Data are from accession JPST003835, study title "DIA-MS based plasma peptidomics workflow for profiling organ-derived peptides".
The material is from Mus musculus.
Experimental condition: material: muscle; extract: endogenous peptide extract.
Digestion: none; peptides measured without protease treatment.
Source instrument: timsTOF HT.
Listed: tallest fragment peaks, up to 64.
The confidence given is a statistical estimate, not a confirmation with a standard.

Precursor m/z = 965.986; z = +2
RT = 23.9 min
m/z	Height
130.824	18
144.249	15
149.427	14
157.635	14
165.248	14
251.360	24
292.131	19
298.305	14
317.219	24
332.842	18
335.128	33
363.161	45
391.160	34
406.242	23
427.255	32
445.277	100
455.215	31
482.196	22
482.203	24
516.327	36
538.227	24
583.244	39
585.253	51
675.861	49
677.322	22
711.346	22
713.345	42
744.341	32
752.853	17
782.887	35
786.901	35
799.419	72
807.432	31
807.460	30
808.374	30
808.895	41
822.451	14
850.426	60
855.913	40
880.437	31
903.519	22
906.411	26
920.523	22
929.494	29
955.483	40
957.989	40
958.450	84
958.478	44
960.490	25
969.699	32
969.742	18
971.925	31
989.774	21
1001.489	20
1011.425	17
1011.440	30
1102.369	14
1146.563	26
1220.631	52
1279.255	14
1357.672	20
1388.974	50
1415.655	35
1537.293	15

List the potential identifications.
1. GNYFTKGGADLYQAQLKG (99%)

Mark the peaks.
317.219 -> y3, 445.277 -> y4, 482.203 -> b4, 583.244 -> b5, 711.346 -> b6, 807.432 -> y7, 808.374 -> b8-NH3, 855.913 -> b16-NH3²⁺, 880.437 -> y16²⁺, 920.523 -> y8, 1011.440 -> b10, 1146.563 -> y11-NH3, 1220.631 -> y12, 1415.655 -> b13

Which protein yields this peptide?
Semenoclotin (Q62216), residues 358 to 375.

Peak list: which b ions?
b4, b5, b6, b10 and b13.

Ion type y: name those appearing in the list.
y3, y4, y7, y8, y12 and y16.